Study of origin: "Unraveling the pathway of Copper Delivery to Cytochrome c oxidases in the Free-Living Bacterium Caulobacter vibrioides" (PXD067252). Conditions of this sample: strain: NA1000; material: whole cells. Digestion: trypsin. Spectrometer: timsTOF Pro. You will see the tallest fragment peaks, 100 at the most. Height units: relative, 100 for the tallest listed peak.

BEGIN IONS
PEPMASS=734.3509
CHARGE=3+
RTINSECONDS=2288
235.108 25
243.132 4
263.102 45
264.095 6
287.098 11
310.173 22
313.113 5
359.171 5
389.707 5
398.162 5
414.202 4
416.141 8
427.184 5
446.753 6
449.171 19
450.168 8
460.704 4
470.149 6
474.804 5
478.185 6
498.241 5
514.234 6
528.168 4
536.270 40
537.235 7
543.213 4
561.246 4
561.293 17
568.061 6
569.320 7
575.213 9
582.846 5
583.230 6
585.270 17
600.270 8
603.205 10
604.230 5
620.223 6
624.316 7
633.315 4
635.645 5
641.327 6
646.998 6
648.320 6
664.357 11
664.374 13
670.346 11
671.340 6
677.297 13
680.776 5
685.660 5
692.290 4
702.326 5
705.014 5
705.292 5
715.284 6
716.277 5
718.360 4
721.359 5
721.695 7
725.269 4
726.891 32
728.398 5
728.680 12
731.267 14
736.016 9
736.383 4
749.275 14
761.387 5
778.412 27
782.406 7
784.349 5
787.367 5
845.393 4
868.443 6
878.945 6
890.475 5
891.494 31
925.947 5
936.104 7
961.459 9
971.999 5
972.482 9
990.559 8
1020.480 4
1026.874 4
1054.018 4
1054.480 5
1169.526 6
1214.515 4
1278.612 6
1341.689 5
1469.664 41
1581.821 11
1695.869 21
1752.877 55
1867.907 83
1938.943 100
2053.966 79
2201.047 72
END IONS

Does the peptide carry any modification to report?
No, there is none to report.

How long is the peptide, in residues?
Number of residues: 19.

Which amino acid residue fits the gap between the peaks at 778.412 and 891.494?
The gap equals 113.082 and corresponds to leucine or isoleucine (L/I), which has a residue mass of 113.084.

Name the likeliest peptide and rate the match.
1) FDADGNEISDFVLNKPEYK (99%)

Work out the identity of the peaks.
mz,ion
235.108,a2
243.132,internal EI
263.102,b2
287.098,internal DGN
310.173,y2
389.707,y6++
416.141,internal DGNE
449.171,b4
536.270,y4
569.320,y9++
603.205,b6-NH3
620.223,b6
664.374,y5
670.346,y11++
726.891,y12++
728.680,precursor-NH3+++
731.267,b7-H2O
749.275,b7
761.387,y6-NH3
778.412,y6
782.406,y13-H2O++
868.443,y15-NH3++
891.494,y7
925.947,y16-NH3++
961.459,y17-NH3++
990.559,y8
1581.821,y13
1695.869,y14
1752.877,y15
1867.907,y16
1938.943,y17
2053.966,y18
2201.047,precursor

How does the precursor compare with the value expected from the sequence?
Against the calculated m/z of 734.3514, the error is -0.7 ppm.

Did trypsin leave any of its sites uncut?
There are none.

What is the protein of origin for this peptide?
3-isopropylmalate dehydratase small subunit (leuD, B8GY65), residues 48 to 66.